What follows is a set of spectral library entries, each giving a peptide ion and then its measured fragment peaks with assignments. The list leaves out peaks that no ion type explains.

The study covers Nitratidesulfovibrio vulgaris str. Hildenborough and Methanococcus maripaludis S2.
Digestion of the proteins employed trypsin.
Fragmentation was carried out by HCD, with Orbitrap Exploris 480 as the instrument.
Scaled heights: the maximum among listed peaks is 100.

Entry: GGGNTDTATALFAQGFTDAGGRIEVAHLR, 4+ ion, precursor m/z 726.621
101.072(6) imm. Q;
110.072(2) imm. H;
120.081(53) imm. F;
172.073(2) b3;
175.120(6) y1;
191.119(3) internal-FA-CO;
200.104(5) internal-AQ;
219.114(4) internal-FA;
286.117(2) b4;
347.173(2) internal-FAQ;
387.163(2) b5;
554.330(6) y10^2;
589.846(24) y11^2;
595.373(2) y5;
647.358(16) y12^2;
656.272(2) b8-H2O;
674.282(2) b8;
697.882(30) y13^2;
757.317(3) b9-H2O;
771.417(22) y14^2;
790.926(3) y15-H2O^2;
791.420(7) y15-NH3^2;
799.927(100) y15^2;
828.352(9) b10-H2O;
846.362(12) b10;
854.958(4) y16-H2O^2;
855.446(24) y16-NH3^2;
863.958(42) y16^2;
890.974(3) y17-NH3^2;
899.479(43) y17^2;
941.435(11) b11-H2O;
959.448(16) b11;
964.503(6) y18-NH3^2;
973.009(25) y18^2;
1065.072(3) y20^2;
1088.503(3) b12-H2O;
1106.518(4) b12
Confidence: 0.99

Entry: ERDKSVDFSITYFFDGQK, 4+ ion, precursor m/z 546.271
120.081(100) imm. F;
129.103(8) y1-H2O;
136.076(62) imm. Y;
147.114(4) y1;
235.108(8) internal-FS;
237.123(7) internal-TY-CO;
263.104(6) internal-DF;
265.121(3) internal-TY;
297.650(4) y5^2;
315.170(3) y3-NH3;
332.194(20) y3;
371.186(3) y6^2;
415.709(4) b7^2;
429.216(3) y4-H2O;
447.222(35) y4;
489.245(4) b8^2;
523.751(10) b9-H2O^2;
532.755(12) b9^2;
576.289(4) y5-H2O;
580.294(5) b10-H2O^2;
589.298(7) b10^2;
594.290(49) y5;
630.817(20) b11-H2O^2;
639.824(8) b11^2;
712.350(5) b12-H2O^2;
715.383(4) b6;
721.365(3) b12^2;
741.359(38) y6;
812.407(3) b7-H2O;
830.408(8) b7;
904.427(13) y7;
977.494(3) b8;
1005.493(3) y8;
1046.511(4) b9-H2O
Confidence: 0.99

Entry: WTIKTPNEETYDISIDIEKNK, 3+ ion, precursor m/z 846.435
102.055(13) imm. E;
129.103(51) y1-H2O;
136.076(38) imm. Y;
147.113(13) y1;
159.092(32) imm. W;
201.124(12) internal-IS;
242.187(12) internal-IK;
260.141(12) a2;
261.157(19) y2;
270.125(18) b2-H2O;
288.135(28) b2;
380.146(14) internal-TYD;
383.209(19) b3-H2O;
389.252(20) y3;
473.765(13) y8^2;
518.296(19) y4;
529.318(10) b4;
530.308(16) y9^2;
550.272(11) b9^2;
591.795(14) b10-H2O^2;
600.802(17) b10^2;
630.364(24) b5;
631.377(26) y5;
669.359(15) y11^2;
739.847(26) b12^2;
746.407(44) y6;
824.428(10) b7-NH3;
840.429(19) prec-H2O^3;
859.491(28) y7;
946.523(100) y8;
954.468(40) y16^2;
970.512(10) b8;
1004.996(33) y17^2;
1059.611(33) y9;
1069.041(25) y18^2;
1099.547(19) b9;
1125.586(16) y19^2;
1174.637(42) y10;
1182.594(12) b10-H2O;
1200.594(13) b10;
1337.704(22) y11;
1478.691(18) b12
Confidence: 0.99

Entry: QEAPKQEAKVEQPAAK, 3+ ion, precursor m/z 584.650
101.071(5) a1;
129.103(39) y1-H2O;
130.087(6) y1-NH3;
147.114(13) y1;
169.098(4) internal-AP;
200.141(4) y2-H2O;
218.151(7) y2;
226.155(5) internal-PK;
230.115(7) a2;
240.099(5) b2-H2O;
240.135(4) internal-PAA;
241.083(6) b2-NH3;
258.109(7) b2;
311.136(5) b3-H2O;
329.149(5) b3;
386.243(15) y4;
435.757(3) y8^2;
471.269(9) y9^2;
475.272(7) y13^3;
496.764(7) b9-H2O^2;
498.948(5) y14^3;
514.301(4) y5;
536.286(4) b5-H2O;
546.296(5) b10-H2O^2;
554.295(8) b5;
578.647(56) prec-H2O^3;
578.978(100) prec-NH3^3;
625.333(3) y6-H2O;
643.341(16) y6;
665.327(4) b6-NH3;
674.860(4) b12-H2O^2;
675.340(6) b12-NH3^2;
712.403(16) y13^2;
742.414(20) y7;
747.922(18) y14^2;
794.382(6) b7-NH3;
794.912(5) b15-NH3^2;
812.434(4) y15^2;
865.414(4) b8-NH3;
870.503(6) y8;
941.535(5) y9;
1070.591(3) y10
Confidence: 0.99

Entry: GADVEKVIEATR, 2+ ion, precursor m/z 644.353
101.071(6) a2;
102.055(4) imm. E;
129.066(9) b2;
175.120(14) y1;
187.109(9) internal-DV-CO;
201.088(5) internal-EA;
201.124(4) internal-VE-CO;
215.103(4) internal-DV;
229.119(5) internal-VE;
240.135(17) internal-EK-H2O;
244.094(63) b3;
258.146(7) internal-EK;
276.168(6) y2;
315.167(32) a4;
343.162(21) b4;
344.148(4) internal-DVE;
347.205(19) y3;
357.217(5) internal-VEK;
408.752(13) y7^2;
444.211(9) a5;
454.191(5) b5-H2O;
464.269(9) y8-H2O^2;
472.205(20) b5;
473.277(9) y8^2;
476.249(26) y4;
522.808(25) y9^2;
571.320(5) y5-H2O;
580.322(30) y10^2;
589.333(76) y5;
600.308(6) b6;
615.838(8) y11^2;
635.346(18) prec-H2O^2;
671.370(4) y6-NH3;
681.359(7) b7-H2O;
688.401(100) y6;
699.370(25) b7;
812.454(8) b8;
816.497(81) y7;
927.531(7) y8-H2O;
928.509(4) y8-NH3;
941.499(6) b9;
945.540(99) y8;
1044.609(9) y9;
1159.646(7) y10
Confidence: 0.99

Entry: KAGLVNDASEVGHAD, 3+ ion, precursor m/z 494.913
102.056(17) imm. E;
110.072(28) imm. H;
183.114(18) b2-NH3;
240.136(47) b3-NH3;
294.155(13) internal-VGH;
342.142(21) y3;
349.697(17) b7^2;
370.247(34) b4;
399.164(45) y4;
469.315(41) b5;
498.233(50) y5;
583.360(19) b6;
609.269(15) y6-H2O;
627.274(24) y6;
696.298(9) y7-H2O;
698.387(100) b7;
714.307(73) y7;
751.413(12) b8-H2O;
769.422(20) b8
Confidence: 0.99